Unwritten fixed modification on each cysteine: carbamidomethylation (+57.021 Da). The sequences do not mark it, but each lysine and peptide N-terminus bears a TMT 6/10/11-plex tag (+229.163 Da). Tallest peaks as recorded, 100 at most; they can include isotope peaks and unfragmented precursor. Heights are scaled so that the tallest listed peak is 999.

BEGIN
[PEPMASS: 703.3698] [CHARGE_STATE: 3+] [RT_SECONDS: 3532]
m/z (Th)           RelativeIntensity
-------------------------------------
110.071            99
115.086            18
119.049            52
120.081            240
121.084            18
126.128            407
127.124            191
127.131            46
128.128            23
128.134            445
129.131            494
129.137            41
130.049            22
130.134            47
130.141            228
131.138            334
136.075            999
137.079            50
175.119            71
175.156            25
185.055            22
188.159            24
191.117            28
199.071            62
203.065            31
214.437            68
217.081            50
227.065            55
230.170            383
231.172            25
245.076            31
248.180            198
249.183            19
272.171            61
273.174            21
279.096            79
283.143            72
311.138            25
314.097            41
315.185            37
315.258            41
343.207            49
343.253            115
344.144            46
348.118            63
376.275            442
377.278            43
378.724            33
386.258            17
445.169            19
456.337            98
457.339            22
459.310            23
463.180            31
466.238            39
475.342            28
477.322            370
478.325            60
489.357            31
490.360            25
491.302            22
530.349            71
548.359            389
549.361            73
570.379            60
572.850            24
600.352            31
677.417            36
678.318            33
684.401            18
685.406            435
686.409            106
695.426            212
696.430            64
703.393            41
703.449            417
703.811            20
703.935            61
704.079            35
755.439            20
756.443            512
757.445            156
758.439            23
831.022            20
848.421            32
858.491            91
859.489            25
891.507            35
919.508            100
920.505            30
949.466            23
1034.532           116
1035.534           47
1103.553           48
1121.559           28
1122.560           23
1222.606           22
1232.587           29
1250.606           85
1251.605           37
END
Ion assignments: y1 376.275, y2 477.322, y3 548.359, y4 695.426, y5 858.491, b1 343.253, b2 456.337, b3 570.379, b4 685.406, b5 756.443, b6 919.508, b7 1034.532, b8 1121.559, b9 1250.606, y2-H2O 459.310, y3-H2O 530.349, y4-H2O 677.417, b8-H2O 1103.553, b9-H2O 1232.587, a1 315.258, a6 891.507, a9 1222.606, DS-H2O internal 185.055, SE-H2O internal 199.071, DS internal 203.065, SE internal 217.081, YD internal 279.096, YF-CO internal 283.143, YF internal 311.138, Imm-F 120.081, Imm-Y 136.075, cleaved tag 230.170, tag reporter 126.128, tag reporter 127.124, tag reporter 127.131, tag reporter 128.128, tag reporter 128.134, tag reporter 129.131, tag reporter 129.137, tag reporter 130.134, tag reporter 130.141, tag reporter 131.138, Imm-F M+1 121.084, Imm-Y M+1 137.079, cleaved tag M+1 231.172, y1 M+1 377.278, b2 M+1 457.339, y2 M+1 478.325, y3 M+1 549.361, b4 M+1 686.409, y4 M+1 696.430, b5 M+1 757.445, y5 M+1 859.489, b6 M+1 920.505, b7 M+1 1035.534, b8 M+1 1122.560, b9 M+1 1251.605
First choice: LINDAYDSEYFATK 99%
PTMs: only the fixed ones
Calculated mass: 2107.0879 Da
Matched intensity: 80%
Backbone bonds with an ion: 13 of 13
Precursor neutral mass: 2107.088 Da

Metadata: The peptides result from digestion with trypsin.